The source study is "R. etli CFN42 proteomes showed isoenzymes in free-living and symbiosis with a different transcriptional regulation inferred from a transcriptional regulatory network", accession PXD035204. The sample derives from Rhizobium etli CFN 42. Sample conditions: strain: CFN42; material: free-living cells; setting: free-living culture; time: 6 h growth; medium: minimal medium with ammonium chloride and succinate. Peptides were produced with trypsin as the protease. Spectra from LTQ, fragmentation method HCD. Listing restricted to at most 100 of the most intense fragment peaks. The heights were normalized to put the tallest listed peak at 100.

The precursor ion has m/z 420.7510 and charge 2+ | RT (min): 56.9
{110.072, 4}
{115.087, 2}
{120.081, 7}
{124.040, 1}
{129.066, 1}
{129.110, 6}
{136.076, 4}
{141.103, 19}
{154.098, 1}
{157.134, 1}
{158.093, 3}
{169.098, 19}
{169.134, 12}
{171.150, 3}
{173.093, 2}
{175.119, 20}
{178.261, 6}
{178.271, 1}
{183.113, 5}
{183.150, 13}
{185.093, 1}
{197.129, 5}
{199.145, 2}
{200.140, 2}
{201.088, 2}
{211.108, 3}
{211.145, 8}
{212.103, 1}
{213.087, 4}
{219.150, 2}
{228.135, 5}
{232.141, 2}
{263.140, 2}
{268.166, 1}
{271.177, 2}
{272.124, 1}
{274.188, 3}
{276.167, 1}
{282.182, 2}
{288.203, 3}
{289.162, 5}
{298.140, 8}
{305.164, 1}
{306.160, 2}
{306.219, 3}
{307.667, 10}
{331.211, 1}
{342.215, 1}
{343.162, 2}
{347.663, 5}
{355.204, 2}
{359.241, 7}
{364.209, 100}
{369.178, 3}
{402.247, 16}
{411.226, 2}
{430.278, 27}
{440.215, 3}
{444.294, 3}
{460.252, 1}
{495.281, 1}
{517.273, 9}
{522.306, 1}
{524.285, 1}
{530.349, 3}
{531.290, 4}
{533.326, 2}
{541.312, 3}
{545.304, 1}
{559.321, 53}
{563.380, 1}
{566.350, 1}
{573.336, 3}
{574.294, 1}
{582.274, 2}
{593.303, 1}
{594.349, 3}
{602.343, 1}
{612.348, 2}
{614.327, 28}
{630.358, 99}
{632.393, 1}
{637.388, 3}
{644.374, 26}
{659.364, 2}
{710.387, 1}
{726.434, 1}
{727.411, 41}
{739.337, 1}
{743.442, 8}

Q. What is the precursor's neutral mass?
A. The calculation (m/z − 1.00728) × 2 returns 839.487 Da.

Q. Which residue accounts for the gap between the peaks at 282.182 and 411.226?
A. The spacing comes out at 129.044. That corresponds to glutamate (E), residue mass 129.043.

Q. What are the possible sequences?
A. {"LPAEAAIR": "99%"}

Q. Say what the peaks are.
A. 364.209 y7^2, 630.358 y6, 559.321 y5, 727.411 y7, 430.278 y4, 175.119 y1, 141.103 int PA-CO, 169.098 int PA, 183.150 a2, 211.145 b2, 298.140 int PAE, 359.241 y3, 440.215 int PAEAA, 288.203 y2, 158.093 y1-NH3, 541.312 y5-H2O, 369.178 int PAEA, 271.177 y2-NH3, 355.204 y7-H2O^2, 201.088 int AE, 282.182 b3, 173.093 int AE-CO, 343.162 int AEAA, 612.348 y6-H2O, 411.226 b4, 272.124 int AEA, 342.215 y3-NH3, 710.387 y7-NH3

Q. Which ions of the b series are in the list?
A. b2, b3 and b4.